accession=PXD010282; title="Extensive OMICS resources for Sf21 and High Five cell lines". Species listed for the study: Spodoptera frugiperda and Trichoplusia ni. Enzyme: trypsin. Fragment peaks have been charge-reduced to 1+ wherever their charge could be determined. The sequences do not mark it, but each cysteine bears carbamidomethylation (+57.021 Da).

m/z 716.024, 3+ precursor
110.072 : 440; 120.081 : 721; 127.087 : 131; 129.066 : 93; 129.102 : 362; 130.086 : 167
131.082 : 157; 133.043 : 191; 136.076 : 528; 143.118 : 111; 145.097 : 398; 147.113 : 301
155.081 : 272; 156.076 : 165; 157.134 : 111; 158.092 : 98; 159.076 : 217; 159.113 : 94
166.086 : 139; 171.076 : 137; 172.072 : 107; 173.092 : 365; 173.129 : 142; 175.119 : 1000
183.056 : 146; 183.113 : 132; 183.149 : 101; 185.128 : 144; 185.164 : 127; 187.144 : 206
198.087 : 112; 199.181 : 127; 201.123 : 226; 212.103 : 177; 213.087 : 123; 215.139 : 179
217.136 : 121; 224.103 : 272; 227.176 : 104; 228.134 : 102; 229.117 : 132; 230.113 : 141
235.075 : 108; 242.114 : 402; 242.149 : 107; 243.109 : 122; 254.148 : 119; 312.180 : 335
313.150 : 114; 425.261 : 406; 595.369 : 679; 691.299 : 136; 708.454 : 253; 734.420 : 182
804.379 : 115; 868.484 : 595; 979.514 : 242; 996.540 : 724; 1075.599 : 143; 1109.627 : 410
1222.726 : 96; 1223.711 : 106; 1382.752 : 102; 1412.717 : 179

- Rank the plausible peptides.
  ATSAASM[Oxidation]QCLLQCLGILHR [very high, 99%]

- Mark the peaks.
  110.072 is imm. H | 131.082 is internal SA-CO | 133.043 is imm. C(cam) | 145.097 is a2 | 155.081 is b2-H2O | 158.092 is y1-NH3 | 159.076 is internal SA | 173.092 is b2 | 175.119 is y1 | 199.181 is internal LL-CO | 212.103 is internal SAA-H2O | 227.176 is internal LL | 230.113 is internal SAA | 235.075 is internal SM[Oxidation] | 242.114 is b3-H2O | 242.149 is internal LQ | 312.180 is y2 | 313.150 is b4-H2O | 425.261 is y3 | 595.369 is y5 | 708.454 is y6 | 868.484 is y7 | 979.514 is y8-NH3 | 996.540 is y8 | 1109.627 is y9 | 1382.752 is y11

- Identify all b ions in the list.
  b2.

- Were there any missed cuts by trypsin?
  There are none.

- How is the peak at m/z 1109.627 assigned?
  m/z 1109.627: y9, the last 9 residues (LQCLGILHR), charge 1+.